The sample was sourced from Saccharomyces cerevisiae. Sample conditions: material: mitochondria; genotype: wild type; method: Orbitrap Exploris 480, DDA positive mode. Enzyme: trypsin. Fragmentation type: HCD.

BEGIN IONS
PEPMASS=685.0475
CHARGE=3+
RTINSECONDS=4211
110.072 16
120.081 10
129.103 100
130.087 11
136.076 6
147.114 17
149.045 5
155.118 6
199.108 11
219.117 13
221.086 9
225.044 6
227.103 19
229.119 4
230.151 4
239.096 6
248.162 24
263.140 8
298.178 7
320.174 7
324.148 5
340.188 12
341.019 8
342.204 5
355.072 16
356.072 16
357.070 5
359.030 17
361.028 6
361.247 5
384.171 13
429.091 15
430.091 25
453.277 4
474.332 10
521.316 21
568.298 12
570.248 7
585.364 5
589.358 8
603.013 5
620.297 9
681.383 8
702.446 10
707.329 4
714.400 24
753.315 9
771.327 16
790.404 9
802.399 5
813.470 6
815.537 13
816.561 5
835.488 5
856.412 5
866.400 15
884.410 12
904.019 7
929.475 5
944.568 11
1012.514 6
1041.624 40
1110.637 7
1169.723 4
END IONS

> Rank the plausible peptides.
M(+15.99)VHWNSIKPEIIDLLTK
Certainty: very high, 99%

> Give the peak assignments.
147.114 y1, 248.162 y2, 361.247 y3, 474.332 y4, 589.358 y5, 702.446 y6, 815.537 y7, 944.568 y8, 1041.624 y9, 521.316 y9(2+), 1169.723 y10, 585.364 y10(2+), 835.488 y14(2+), 904.019 y15(2+), 603.013 y15(3+), 384.171 b3, 570.248 b4, 771.327 b6, 884.410 b7, 1012.514 b8, 790.404 b13(2+), 129.103 y1-H2O, 130.087 y1-NH3, 230.151 y2-H2O, 320.174 b3-CH4SO, 620.297 b5-CH4SO, 707.329 b6-CH4SO, 753.315 b6-H2O, 866.400 b7-H2O, 219.117 a2, 199.108 internal PE-CO, 227.103 internal PE, 229.119 internal ID, 324.148 internal HW, 340.188 internal PEI, 342.204 internal IID, 568.298 internal PEIID, 681.383 internal PEIIDL, 110.072 imm H